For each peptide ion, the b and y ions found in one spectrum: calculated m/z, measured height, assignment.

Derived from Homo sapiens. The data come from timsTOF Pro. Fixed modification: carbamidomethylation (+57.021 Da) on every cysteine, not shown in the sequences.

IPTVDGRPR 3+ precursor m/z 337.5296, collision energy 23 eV
243.151 100 y4++
272.172 38 y2+
350.198 55 y6++
400.722 35 y7++
449.249 61 y8++
485.294 27 y4+
583.309 29 b6+
600.321 19 y5+
699.390 23 y6+
800.437 36 y7+

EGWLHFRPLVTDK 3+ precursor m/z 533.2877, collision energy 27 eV
363.187 61 y3+
373.151 53 b3+
488.285 92 y8++
556.814 100 y9++
613.356 74 y10++
672.393 47 y6+
726.375 87 b12++
770.362 32 b6+

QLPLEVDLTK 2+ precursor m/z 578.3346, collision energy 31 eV
248.160 20 y2+
361.245 30 y3+
476.271 49 y4+
575.340 54 y5+
704.383 57 y6+
817.467 45 y7+
914.519 100 y8+
1009.556 19 b9+
1027.603 33 y9+

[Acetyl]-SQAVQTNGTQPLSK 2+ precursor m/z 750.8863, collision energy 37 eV
258.108 56 b2+
329.146 100 b3+
347.229 30 y3+
428.214 29 b4+
444.282 64 y4+
556.273 51 b5+
572.340 22 y5+
657.320 3 b6+
673.388 31 y6+
730.409 22 y7+
828.385 21 b8+
844.452 29 y8+
929.432 26 b9+
945.500 30 y9+
1057.491 37 b10+
1073.559 43 y10+
1172.627 6 y11+
1243.664 22 y12+

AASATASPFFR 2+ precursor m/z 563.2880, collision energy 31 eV
230.114 36 b3+
402.198 100 b5+
469.256 77 y3+
473.235 36 b6+
566.309 39 y4+
653.341 53 y5+
724.378 93 y6+
825.425 48 y7+
896.462 86 y8+
983.495 40 y9+

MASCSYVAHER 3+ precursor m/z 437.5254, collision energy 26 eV
256.632 19 y4++
304.162 28 y2+
431.214 41 y7++
441.220 27 y3+
511.230 31 y8++
512.258 100 y4+
537.180 17 b5+
554.746 26 y9++
590.264 32 y10++
611.326 34 y5+
774.389 13 y6+
861.421 26 y7+

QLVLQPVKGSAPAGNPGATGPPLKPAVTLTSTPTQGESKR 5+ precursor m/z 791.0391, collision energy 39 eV
341.218 100 b3+
352.688 40 y6++
451.738 37 y8++
454.302 78 b4+
519.289 26 y4+
576.310 23 y5+
582.361 35 b5+
596.302 54 y11++
652.844 76 y12++
704.369 30 y6+
752.902 51 y14++
805.416 28 y7+
902.469 61 y8+
1003.517 28 y9+
1050.631 26 b10+
1054.589 52 y20++
1083.100 12 y21++
1090.549 22 y10+
1121.668 37 b11+
1133.624 20 y22++
1191.596 34 y11+
1246.179 29 y25++

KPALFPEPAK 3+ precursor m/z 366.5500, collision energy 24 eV
218.150 100 y2+
226.155 87 b2+
279.176 86 b5++
297.192 61 b3+
315.203 99 y3+
410.276 73 b4+
444.245 44 y4+
485.274 8 y9++
541.298 87 y5+
557.345 86 b5+
688.366 50 y6+
783.440 72 b7+

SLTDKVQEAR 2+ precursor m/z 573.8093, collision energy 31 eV
246.156 100 y2+
375.199 15 y3+
417.198 39 b4+
503.257 45 y4+
602.326 53 y5+
644.361 54 b6+
730.421 45 y6+
772.420 29 b7+
845.448 43 y7+
901.463 21 b8+
946.495 31 y8+

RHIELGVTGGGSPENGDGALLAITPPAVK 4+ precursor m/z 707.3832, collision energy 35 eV
268.651 54 b4++
294.167 44 b2+
325.193 44 b5++
353.703 50 b6++
403.238 25 b7++
407.251 23 b3+
414.271 31 y4+
453.761 45 b8++
482.272 41 b9++
511.324 92 y5+
536.294 43 b4+
539.294 48 b11++
582.810 42 b12++
612.372 42 y6+
649.378 48 b5+
695.857 57 b14++
706.399 100 b6+
725.456 21 y7+
752.879 54 b15++
781.390 37 b16++
796.493 66 y8+
805.468 23 b7+
831.957 51 y17++
838.903 4 b17++
867.414 32 b18++
902.932 64 b19++
906.516 24 b8+
909.577 46 y9+
959.474 21 b20++
1011.529 24 y22++
1016.016 31 b21++
1051.535 45 b22++
1150.719 5 y12+
1164.612 12 b12+

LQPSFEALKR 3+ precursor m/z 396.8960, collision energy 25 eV
242.150 80 b2+
303.214 46 y2+
382.227 100 y6++
416.298 74 y3+
425.743 60 y7++
426.235 57 b4+
474.269 41 y8++
487.335 48 y4+
616.378 62 y5+
763.446 38 y6+
850.478 62 y7+